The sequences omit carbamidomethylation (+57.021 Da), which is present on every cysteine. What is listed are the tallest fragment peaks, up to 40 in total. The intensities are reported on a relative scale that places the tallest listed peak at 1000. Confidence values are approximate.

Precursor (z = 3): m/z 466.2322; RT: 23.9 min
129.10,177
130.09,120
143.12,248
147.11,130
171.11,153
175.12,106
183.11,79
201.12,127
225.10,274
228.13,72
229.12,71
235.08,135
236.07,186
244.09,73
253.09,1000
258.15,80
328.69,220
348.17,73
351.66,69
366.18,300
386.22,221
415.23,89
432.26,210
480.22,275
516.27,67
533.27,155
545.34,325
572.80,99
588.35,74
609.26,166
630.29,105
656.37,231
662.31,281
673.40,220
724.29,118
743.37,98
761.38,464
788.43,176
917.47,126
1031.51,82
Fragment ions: 147.11 y_1+, 432.26 y_3+, 545.34 y_4+, 673.40 y_5+, 788.43 y_6+, 917.47 y_7+, 1031.51 y_8+, 516.27 y_8++, 572.80 y_9++, 253.09 b_2+, 366.18 b_3+, 480.22 b_4+, 609.26 b_5+, 724.29 b_6+, 129.10 y_1-H2O+, 130.09 y_1-NH3+, 258.15 y_2-H2O+, 415.23 y_3-NH3+, 656.37 y_5-NH3+, 328.69 y_5-NH3++, 235.08 b_2-H2O+, 348.17 b_3-H2O+, 225.10 a_2+, 228.13 internal LN, 244.09 internal NE
Best hit: DHLNEDQLREK
How sure: 0.99
Mods: none; Formula: C57H93N19O22; Calculated mass: 1395.6743 Da; Precursor mass error: +0.4 ppm; Bond coverage: 8 of 10; Protein: Troponin T, cardiac muscle (TNNT2, P45379); Residues the ladder does not order: D1-H2, R9-E10

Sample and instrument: Sample from Homo sapiens. Recorded for this sample: clinical group: histologically normal; time: fetal; material: heart; extract: basic reversed-phase peptide fractionation; method: basic reversed-phase fractionation, LTQ Orbitrap Elite; fraction: 15. Fragment ions were generated by HCD.